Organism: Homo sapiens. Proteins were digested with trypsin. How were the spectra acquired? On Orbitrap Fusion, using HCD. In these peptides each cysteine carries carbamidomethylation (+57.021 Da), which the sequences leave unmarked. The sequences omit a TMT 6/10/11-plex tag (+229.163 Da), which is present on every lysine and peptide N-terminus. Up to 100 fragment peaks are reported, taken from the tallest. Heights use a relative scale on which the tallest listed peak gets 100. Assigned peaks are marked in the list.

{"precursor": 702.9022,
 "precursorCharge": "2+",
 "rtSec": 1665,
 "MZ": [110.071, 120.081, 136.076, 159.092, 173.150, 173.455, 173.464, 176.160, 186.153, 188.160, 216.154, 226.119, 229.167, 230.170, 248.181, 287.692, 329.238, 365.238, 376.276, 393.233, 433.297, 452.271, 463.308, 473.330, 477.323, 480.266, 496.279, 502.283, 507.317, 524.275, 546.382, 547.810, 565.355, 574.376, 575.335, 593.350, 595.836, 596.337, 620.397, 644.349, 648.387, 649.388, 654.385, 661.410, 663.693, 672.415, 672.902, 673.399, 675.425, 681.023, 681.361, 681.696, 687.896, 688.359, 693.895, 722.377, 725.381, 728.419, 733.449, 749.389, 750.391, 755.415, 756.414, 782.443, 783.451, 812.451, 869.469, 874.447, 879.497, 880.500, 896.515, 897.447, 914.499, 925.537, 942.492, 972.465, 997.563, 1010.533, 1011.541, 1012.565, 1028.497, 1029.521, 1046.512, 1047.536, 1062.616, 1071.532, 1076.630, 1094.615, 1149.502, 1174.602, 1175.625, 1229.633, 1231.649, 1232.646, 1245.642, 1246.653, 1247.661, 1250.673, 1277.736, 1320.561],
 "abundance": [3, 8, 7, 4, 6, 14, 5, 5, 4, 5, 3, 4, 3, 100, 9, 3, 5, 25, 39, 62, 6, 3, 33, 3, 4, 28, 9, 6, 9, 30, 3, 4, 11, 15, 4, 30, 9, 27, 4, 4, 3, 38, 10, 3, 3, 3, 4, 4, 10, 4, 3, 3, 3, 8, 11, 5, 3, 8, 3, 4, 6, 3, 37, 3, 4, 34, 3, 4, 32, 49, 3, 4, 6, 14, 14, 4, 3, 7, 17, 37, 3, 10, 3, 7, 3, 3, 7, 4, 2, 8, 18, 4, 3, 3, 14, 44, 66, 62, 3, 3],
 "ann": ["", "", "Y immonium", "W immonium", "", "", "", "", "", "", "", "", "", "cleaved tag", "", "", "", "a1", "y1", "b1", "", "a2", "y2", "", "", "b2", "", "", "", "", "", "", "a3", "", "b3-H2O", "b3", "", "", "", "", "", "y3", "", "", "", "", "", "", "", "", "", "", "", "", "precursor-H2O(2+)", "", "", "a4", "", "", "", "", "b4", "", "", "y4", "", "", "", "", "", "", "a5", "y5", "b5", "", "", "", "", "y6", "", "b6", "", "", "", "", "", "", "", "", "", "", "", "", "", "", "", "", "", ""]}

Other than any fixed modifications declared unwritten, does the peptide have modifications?
No modification to report.

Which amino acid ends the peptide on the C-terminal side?
K, lysine.

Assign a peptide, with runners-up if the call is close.
YSLYWSK
Confidence: 99%